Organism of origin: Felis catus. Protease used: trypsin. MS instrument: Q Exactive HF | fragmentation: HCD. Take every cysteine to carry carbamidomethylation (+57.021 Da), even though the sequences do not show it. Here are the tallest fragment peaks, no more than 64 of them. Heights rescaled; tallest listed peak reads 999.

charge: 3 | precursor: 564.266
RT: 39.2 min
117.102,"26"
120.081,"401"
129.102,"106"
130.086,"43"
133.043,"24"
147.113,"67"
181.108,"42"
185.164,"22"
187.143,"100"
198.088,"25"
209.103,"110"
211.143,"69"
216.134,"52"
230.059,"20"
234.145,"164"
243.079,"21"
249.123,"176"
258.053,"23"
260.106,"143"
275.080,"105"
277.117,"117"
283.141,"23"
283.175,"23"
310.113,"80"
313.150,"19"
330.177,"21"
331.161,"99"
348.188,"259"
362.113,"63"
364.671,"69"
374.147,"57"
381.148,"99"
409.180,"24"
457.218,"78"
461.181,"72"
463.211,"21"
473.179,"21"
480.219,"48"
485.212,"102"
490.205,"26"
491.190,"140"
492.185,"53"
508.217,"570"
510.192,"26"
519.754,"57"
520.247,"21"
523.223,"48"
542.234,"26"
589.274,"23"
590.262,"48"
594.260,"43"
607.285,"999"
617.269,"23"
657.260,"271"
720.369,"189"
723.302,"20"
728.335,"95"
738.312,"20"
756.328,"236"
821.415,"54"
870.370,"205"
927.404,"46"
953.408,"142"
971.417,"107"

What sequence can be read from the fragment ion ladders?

Given a precursor m/z of 564.266 and a charge of 3+, the neutral mass equals 1689.776 Da.

Stepping through the y ions from the C-terminus, beginning from water plus a proton (19.018):
y1 147.113: +128.095 = K
y2 234.145: +87.032 = S
y3 348.188: +114.043 = N
y4 508.217: +160.029 = C(+57.02)
y5 607.285: +99.068 = V
y6 720.369: +113.084 = L/I
y7 821.415: +101.046 = T
Remainder from the last y ion to MH+: 869.37 = residues left unassigned

Here is the b series, read from the N-terminus and starting from a proton (1.007):
b2 277.117: +276.110 = maybe E + F; order not shown
b4 485.212: +208.095 = maybe A + H; order not shown
b5 542.234: +57.022 = G
b6 657.260: +115.026 = D
b7 756.328: +99.068 = V
b8 870.370: +114.042 = N
b9 971.417: +101.047 = T

Sequence with mass gaps: {276.110}{208.095}GDVNTLVCNSK. Any L could be I.

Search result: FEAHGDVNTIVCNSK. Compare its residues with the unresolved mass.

276.110 = FE (calculated 276.111)
208.095 = AH (calculated 208.096)
Calculated mass 1689.778 Da; observed 1689.776 Da.

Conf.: 99%
Fragment assignments:
120.081: immonium F
129.102: y1-H2O
130.086: y1-NH3
133.043: immonium C(cam)
147.113: y1
181.108: internal AH-CO
209.103: internal AH
216.134: y2-H2O
234.145: y2
249.123: a2
260.106: internal VC
275.080: internal CN
277.117: b2
310.113: internal HGD
330.177: y3-H2O
331.161: y3-NH3
348.188: y3
362.113: internal CNS
374.147: internal VCN
381.148: internal AHGD
409.180: internal HGDV
457.218: a4
461.181: internal VCNS
485.212: b4
490.205: y4-H2O
491.190: y4-NH3
508.217: y4
542.234: b5
589.274: y5-H2O
590.262: y5-NH3
607.285: y5
657.260: b6
720.369: y6
728.335: a7
738.312: b7-H2O
756.328: b7
821.415: y7
870.370: b8
953.408: b9-H2O
971.417: b9